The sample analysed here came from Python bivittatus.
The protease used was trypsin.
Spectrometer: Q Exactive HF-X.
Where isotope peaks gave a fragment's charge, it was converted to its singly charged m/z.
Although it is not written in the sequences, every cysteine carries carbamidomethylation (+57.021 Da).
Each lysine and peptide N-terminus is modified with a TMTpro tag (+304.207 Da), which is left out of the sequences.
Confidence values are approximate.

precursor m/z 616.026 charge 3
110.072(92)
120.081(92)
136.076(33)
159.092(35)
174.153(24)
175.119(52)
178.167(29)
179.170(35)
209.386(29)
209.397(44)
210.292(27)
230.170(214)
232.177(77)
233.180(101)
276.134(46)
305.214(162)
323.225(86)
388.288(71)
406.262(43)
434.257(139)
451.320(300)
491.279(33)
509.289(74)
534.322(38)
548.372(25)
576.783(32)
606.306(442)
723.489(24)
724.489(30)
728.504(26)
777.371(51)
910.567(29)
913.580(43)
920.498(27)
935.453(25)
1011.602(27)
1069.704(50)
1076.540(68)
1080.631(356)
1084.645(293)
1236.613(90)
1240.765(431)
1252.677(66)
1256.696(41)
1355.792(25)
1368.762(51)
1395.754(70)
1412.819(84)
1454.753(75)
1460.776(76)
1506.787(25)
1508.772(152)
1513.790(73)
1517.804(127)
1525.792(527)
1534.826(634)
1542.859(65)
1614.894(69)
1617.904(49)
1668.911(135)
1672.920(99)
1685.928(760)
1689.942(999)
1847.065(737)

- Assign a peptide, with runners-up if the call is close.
  EGDGNWKK (0.98)

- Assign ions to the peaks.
  y1+: 451.320
y3+: 1069.704
y5+: 1240.765
y6+: 1355.792
y7+: 1412.819
b1+: 434.257
b2+: 491.279
b3+: 606.306
b5+: 777.371
b7+: 1395.754
a1+: 406.262
imm. W: 159.092
whole tag: 305.214